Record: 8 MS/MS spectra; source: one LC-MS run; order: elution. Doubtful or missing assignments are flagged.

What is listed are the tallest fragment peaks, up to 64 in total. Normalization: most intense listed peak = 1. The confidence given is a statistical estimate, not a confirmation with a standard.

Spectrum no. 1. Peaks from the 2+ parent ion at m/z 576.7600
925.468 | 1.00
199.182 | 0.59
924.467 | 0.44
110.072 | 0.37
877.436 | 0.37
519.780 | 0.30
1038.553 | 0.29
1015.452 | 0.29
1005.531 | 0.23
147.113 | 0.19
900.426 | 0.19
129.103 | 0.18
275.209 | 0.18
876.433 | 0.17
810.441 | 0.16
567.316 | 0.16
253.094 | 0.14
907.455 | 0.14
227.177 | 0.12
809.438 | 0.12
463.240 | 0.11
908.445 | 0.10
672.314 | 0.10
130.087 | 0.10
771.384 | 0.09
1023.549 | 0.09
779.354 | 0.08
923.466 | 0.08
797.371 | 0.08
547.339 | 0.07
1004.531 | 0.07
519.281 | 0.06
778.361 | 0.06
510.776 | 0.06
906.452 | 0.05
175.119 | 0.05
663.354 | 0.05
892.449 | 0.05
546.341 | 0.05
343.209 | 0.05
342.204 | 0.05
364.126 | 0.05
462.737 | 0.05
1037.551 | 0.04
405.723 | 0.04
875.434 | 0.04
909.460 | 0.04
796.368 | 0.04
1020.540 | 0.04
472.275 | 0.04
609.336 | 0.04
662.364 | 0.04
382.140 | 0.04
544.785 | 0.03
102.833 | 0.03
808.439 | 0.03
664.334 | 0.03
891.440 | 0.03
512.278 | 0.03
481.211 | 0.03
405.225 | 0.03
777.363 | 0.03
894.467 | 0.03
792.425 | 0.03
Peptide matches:
#1 HDEVGYNYR (confidence 0.99)
Taxon: Acididesulfobacillus acetoxydans
Measured neutral mass: 1151.505 Da
Stretches of unproven order: G5-Y8
What each peak is: y1+ = 175.119 | y5+ = 672.314 | y6+ = 771.384 | y7+ = 900.426 | y8+ = 1015.452 | b2+ = 253.094 | b3+ = 382.140 | b4+ = 481.211 | b3-H2O+ = 364.126 | imm H = 110.072

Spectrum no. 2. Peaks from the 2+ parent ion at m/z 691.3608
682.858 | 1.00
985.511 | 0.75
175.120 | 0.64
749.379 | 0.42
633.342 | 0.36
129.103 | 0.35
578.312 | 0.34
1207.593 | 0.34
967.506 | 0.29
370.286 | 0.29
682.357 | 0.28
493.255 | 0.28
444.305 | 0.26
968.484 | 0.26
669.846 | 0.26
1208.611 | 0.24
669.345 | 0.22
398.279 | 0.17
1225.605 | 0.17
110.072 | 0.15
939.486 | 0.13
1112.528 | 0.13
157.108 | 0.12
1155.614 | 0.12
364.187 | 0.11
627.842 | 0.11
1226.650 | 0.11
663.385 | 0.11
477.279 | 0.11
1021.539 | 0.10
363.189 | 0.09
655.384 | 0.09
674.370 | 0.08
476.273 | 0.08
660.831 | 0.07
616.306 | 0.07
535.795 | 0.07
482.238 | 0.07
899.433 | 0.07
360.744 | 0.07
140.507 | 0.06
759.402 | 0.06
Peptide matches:
#1 RIFTDSTTVADR (confidence 0.90)
Taxon: Acididesulfobacillus acetoxydans
Measured neutral mass: 1380.707 Da
Stretches of unproven order: F3-D5, S6-V9, A10-D11
What each peak is: y1+ = 175.120 | y7+ = 749.379 | y10+ = 1112.528 | y11+ = 1225.605 | b5+ = 633.342 | b9+ = 1021.539 | b11+ = 1207.593 | y1-H2O+ = 157.108 | b5-NH3+ = 616.306 | prec-H2O++ = 682.357
Another precursor seems to contribute: KVGIPEAEDRIR (2+, m/z 691.90): b4+ = 398.279 | y3+ = 444.305 | b9+ = 939.486 | y8+ = 985.511 | y10+ = 1155.614

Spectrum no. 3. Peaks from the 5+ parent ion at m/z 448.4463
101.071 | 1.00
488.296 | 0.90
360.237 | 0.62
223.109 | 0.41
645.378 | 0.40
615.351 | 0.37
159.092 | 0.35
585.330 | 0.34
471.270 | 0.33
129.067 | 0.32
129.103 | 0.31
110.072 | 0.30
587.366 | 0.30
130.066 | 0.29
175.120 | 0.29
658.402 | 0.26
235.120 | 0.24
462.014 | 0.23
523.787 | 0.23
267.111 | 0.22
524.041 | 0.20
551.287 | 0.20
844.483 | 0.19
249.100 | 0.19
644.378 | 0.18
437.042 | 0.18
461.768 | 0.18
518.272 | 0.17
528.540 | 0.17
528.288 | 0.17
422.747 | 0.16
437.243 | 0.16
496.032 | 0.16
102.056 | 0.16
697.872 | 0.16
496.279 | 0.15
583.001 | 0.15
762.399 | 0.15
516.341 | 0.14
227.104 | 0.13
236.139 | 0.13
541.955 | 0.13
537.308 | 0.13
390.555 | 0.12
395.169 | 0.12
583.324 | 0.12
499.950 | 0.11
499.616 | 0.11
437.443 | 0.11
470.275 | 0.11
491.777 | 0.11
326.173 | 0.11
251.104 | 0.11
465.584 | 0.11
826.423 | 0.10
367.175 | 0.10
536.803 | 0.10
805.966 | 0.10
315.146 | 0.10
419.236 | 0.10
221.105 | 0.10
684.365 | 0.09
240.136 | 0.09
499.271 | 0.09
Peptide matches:
#1 GAEHPHLAQKPEVWAVQGKR (confidence 0.99)
Taxon: Acididesulfobacillus acetoxydans
Measured neutral mass: 2237.195 Da
Stretches of unproven order: E3-H4, A8-K10, E12-V13, G18-K19
What each peak is: y1+ = 175.120 | y3+ = 360.237 | y4+ = 488.296 | y5+ = 587.366 | y6+ = 658.402 | y7+ = 844.483 | y7++ = 422.747 | y9++ = 536.803 | y10++ = 585.330 | y10+++ = 390.555 | y13+++ = 499.616 | y14+++ = 537.308 | y15+++ = 583.001 | y16+++ = 615.351 | y19^5 = 437.042 | b2+ = 129.067 | b4+ = 395.169 | b6++ = 315.146 | b13++ = 697.872 | b13+++ = 465.584 | b15++ = 826.423 | b15+++ = 551.287 | y4-NH3+ = 471.270 | y4-NH3++ = 236.139 | y9-NH3++ = 528.288 | a2+ = 101.071 | a4+ = 367.175 | int(PE) = 227.104 | int(HP) = 235.120 | int(EH-H2O) = 249.100 | int(EH) = 267.111 | int(PEV) = 326.173 | imm E = 102.056 | imm H = 110.072 | imm W = 159.092 | y19^5 13C = 437.243 | y19^5 13C2 = 437.443 | y13+++ 13C = 499.950

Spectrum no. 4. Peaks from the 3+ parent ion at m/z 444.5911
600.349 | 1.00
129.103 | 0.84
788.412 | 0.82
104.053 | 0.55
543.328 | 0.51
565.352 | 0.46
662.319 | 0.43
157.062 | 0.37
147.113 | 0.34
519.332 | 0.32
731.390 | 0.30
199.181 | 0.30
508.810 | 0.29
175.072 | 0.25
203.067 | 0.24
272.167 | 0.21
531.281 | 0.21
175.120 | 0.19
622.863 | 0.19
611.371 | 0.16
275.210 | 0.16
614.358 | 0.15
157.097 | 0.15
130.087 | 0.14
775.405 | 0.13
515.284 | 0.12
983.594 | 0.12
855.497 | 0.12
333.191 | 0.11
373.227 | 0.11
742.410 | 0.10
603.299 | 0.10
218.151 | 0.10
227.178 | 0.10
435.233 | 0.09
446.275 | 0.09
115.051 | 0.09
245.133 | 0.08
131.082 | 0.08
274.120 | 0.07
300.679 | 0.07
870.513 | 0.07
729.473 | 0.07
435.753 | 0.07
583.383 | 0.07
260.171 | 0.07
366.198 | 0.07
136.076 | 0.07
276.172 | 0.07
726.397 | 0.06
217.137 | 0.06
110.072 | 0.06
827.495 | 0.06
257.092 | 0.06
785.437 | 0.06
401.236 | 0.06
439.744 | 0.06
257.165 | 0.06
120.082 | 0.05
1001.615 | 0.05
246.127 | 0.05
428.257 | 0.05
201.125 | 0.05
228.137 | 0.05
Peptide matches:
#1 SDIMRPIPFKK (confidence 0.99)
Taxon: Acididesulfobacillus acetoxydans
Measured neutral mass: 1330.751 Da
Stretches of unproven order: M4-R5, P6-I7, P8-F9
What each peak is: y1+ = 147.113 | y2+ = 275.210 | y4+ = 519.332 | y4++ = 260.171 | y6+ = 729.473 | y8++ = 508.810 | y9++ = 565.352 | y10++ = 622.863 | b2+ = 203.067 | b5+ = 603.299 | y1-H2O+ = 129.103 | y1-NH3+ = 130.087 | y10-NH3++ = 614.358 | a2+ = 175.072 | int(PFK) = 373.227 | int(IMR) = 401.236 | imm M = 104.053 | imm F = 120.082
Another precursor seems to contribute: VGMGPLSAR (2+, m/z 444.25): b2+ = 157.097 | y1+ = 175.120 | y3+ = 333.191 | y4+ = 446.275 | y5+ = 543.328 | y6+ = 600.349 | y7+ = 731.390 | y8+ = 788.412

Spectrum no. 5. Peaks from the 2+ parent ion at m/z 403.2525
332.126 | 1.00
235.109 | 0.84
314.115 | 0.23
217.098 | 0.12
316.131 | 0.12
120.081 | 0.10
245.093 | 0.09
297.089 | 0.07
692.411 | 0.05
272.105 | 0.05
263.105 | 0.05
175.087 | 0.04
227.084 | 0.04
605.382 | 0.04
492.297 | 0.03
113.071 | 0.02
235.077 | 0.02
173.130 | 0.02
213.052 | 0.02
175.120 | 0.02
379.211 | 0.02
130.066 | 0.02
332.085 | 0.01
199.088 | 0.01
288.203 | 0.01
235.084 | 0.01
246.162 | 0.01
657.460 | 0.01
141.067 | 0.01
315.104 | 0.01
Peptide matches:
#1 ISLLFGR (confidence 0.90)
Taxon: Acididesulfobacillus acetoxydans
Measured neutral mass: 804.490 Da
Stretches of unproven order: F5-G6
What each peak is: y1+ = 175.120 | y3+ = 379.211 | y4+ = 492.297 | y5+ = 605.382 | y6+ = 692.411 | a2+ = 173.130 | imm F = 120.081

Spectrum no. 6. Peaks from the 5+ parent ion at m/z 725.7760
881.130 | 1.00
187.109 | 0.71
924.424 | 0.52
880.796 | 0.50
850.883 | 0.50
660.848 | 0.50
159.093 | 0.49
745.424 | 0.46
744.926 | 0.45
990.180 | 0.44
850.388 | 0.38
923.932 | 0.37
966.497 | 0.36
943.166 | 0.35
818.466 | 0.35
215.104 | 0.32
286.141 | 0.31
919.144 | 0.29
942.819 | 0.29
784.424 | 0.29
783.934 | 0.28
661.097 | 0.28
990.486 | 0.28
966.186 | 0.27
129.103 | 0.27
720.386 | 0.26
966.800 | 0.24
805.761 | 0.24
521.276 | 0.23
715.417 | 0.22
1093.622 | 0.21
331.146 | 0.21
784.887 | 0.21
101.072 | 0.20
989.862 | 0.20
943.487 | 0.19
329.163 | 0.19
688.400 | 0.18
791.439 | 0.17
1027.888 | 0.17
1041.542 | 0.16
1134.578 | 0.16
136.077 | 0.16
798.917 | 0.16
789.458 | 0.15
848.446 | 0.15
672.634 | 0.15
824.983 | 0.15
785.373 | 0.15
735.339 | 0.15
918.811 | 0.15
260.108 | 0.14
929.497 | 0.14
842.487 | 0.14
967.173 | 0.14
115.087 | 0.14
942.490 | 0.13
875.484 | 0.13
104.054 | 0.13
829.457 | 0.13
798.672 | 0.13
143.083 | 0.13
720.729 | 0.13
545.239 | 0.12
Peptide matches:
#1 DVAMQIAAANPQYVSREDVPAEVLQHNKDIFR (confidence 0.90)
Taxon: Acididesulfobacillus acetoxydans
Measured neutral mass: 3623.844 Da
Stretches of unproven order: D1-V2, M4-Q5, Y13-V19, P20-Q25, H26-R32
What each peak is: y7+ = 929.497 | y13++ = 783.934 | y20+++ = 805.761 | y21+++ = 848.446 | y22+++ = 880.796 | y23+++ = 918.811 | y24+++ = 942.490 | y26+++ = 989.862 | b2+ = 215.104 | b3+ = 286.141 | b5+ = 545.239 | a2+ = 187.109 | imm Q = 101.072 | imm M = 104.054 | imm Y = 136.077 | y22+++ 13C = 881.130 | y23+++ 13C = 919.144 | y24+++ 13C = 942.819

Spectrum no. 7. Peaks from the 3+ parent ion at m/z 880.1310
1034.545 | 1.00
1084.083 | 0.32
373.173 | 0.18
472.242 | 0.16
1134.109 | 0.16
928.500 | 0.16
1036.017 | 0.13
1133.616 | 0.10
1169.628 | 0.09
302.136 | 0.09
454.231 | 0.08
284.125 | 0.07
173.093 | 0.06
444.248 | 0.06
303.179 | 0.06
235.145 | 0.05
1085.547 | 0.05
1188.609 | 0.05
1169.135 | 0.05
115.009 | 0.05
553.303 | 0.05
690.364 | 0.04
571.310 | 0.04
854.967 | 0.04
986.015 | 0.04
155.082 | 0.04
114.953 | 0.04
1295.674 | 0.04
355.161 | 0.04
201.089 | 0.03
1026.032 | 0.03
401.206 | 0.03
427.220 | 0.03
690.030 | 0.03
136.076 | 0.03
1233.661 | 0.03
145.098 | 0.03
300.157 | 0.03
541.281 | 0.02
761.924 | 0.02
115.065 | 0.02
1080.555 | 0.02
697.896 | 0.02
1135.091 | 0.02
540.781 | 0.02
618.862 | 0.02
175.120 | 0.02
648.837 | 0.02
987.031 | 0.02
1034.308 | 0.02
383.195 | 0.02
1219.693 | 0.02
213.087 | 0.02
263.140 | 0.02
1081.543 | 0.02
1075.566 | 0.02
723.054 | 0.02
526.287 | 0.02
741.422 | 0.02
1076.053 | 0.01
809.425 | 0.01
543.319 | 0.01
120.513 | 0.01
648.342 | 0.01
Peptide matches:
#1 ATEAVVPDFWQSAPLERPVIEQR (confidence 0.99)
Taxon: Acididesulfobacillus acetoxydans
Measured neutral mass: 2637.371 Da
Stretches of unproven order: A1-T2, S12-A13, P14-R17, P18-E21
What each peak is: y1+ = 175.120 | y2+ = 303.179 | y6+ = 741.422 | y10++ = 618.862 | y12++ = 697.896 | y13++ = 761.924 | y14++ = 854.967 | y15++ = 928.500 | y16++ = 986.015 | y17++ = 1034.545 | y18++ = 1084.083 | y19++ = 1133.616 | y20++ = 1169.135 | y21++ = 1233.661 | b2+ = 173.093 | b3+ = 302.136 | b4+ = 373.173 | b5+ = 472.242 | b6+ = 571.310 | y10-NH3+ = 1219.693 | y17-NH3++ = 1026.032 | y18-NH3++ = 1075.566 | b2-H2O+ = 155.082 | b3-H2O+ = 284.125 | b4-H2O+ = 355.161 | b5-H2O+ = 454.231 | b6-H2O+ = 553.303 | a2+ = 145.098 | a5+ = 444.248 | a6+ = 543.319 | int(EA) = 201.089 | int(PD) = 213.087 | int(EAV) = 300.157 | int(TEAV) = 401.206 | y19++ 13C = 1134.109 | y20++ 13C = 1169.628

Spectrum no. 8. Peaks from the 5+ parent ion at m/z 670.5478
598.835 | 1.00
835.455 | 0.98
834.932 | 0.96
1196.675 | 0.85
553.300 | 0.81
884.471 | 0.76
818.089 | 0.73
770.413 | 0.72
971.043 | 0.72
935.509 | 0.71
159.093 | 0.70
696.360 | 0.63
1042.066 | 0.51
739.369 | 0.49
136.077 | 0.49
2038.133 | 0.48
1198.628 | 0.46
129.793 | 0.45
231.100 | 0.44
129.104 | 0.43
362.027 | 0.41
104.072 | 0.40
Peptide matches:
#1 VDVPAAWAGAAEEAAATVETELPAFIRDVHNK (confidence 0.60)
Measured neutral mass: 3347.703 Da
What each peak is: y10+ = 1196.675 | y10++ = 598.835 | y13++ = 770.413 | y14++ = 834.932 | y15++ = 884.471 | b6+ = 553.300 | b7+ = 739.369 | imm W = 159.093

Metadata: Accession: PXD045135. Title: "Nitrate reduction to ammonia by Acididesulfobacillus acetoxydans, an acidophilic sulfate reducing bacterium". This sample is of Acididesulfobacillus acetoxydans origin. Sample details: strain: DSM 29876; material: cells; medium: anoxic basal medium with glycerol and yeast extract; time: mid-exponential phase; treatment: nitrate as electron acceptor (20 mM nitrate). Digestion: trypsin. The spectra come from Orbitrap Exploris 480, and fragmentation was by HCD.